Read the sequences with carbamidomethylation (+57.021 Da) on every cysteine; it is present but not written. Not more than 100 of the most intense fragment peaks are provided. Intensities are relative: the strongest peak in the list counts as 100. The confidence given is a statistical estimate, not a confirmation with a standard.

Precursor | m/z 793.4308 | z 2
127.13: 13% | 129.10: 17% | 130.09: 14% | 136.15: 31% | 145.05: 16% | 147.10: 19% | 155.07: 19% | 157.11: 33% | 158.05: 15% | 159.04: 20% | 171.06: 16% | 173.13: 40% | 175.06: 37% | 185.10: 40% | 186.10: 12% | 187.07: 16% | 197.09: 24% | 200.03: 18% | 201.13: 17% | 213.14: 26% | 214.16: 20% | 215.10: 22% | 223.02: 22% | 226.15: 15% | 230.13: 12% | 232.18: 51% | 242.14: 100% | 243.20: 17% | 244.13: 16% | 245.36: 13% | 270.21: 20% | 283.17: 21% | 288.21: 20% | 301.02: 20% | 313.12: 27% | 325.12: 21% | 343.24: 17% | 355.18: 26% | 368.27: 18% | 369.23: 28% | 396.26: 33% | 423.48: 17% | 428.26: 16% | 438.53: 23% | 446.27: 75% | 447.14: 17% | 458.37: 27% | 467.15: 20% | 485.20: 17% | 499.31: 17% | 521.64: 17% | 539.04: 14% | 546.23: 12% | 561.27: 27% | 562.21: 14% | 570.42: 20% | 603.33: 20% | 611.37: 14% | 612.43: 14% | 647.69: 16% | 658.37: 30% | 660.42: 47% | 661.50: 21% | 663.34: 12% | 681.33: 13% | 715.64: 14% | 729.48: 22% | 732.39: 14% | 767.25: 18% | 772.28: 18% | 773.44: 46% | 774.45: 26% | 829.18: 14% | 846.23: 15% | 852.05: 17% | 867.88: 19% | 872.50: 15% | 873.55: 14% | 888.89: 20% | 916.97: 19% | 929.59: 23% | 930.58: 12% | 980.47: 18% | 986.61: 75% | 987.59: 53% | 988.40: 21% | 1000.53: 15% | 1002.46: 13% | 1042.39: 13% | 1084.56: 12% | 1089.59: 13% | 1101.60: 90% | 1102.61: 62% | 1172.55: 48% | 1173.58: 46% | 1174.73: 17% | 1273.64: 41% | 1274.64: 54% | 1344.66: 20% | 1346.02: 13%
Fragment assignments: 175.06: y1 +R | 288.21: y2 +L | 446.27: y4 +AS | 561.27: y5 +D | 660.42: y6 +V | 773.44: y7 +L | 872.50: y8 +V | 929.59: y9 +G | 986.61: y10 +G | 1101.60: y11 +D | 1172.55: y12 +A | 1273.64: y13 +T | 1344.66: y14 +A | 729.48: y15++ +L | 129.10: b2 +AG | 242.14: b3 +L | 313.12: b4 +A | 485.20: b6 +TA | 157.11: y1-H2O | 270.21: y2-H2O | 1084.56: y11-NH3 | 396.26: b5-H2O | 467.15: b6-H2O | 447.14: y4 M+1 | 661.50: y6 M+1 | 774.45: y7 M+1 | 930.58: y9 M+1 | 987.59: y10 M+1 | 1102.61: y11 M+1
Proposed peptides: {"AGLATADGGVLVDASLR": "99%"}
Mass error: -0.1 ppm
Intensity explained: 43%
Cleavages seen: 14 of 16
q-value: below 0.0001
Neutral mass: 1584.847 Da

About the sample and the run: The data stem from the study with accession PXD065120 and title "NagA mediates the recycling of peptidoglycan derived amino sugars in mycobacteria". Origin (species): Mycolicibacterium smegmatis. Digest: trypsin. The instrument was Orbitrap Fusion. Fragment masses are of low resolution, good to about 0.5 m/z.